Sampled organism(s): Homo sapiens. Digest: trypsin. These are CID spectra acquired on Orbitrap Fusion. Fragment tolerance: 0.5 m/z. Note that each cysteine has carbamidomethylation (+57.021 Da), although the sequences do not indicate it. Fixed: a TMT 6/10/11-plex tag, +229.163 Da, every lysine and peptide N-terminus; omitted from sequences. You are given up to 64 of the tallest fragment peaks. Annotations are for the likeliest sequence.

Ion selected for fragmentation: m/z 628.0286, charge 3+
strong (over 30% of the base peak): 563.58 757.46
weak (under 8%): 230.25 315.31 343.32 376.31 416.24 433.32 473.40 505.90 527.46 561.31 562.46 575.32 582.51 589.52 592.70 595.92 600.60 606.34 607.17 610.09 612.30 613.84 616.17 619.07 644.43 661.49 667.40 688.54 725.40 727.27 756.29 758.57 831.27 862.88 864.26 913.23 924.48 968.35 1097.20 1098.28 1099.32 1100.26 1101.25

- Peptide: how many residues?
  10 residues.

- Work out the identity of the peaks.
  433.32 is y2 | 505.90 is b4(2+) | 561.31 is y3 | 563.58 is b5(2+) | 661.49 is b7(2+) | 725.40 is b8(2+) | 757.46 is y5 | 758.57 is y5 iso1

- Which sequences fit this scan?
    MYKEDPVQGK (0.99)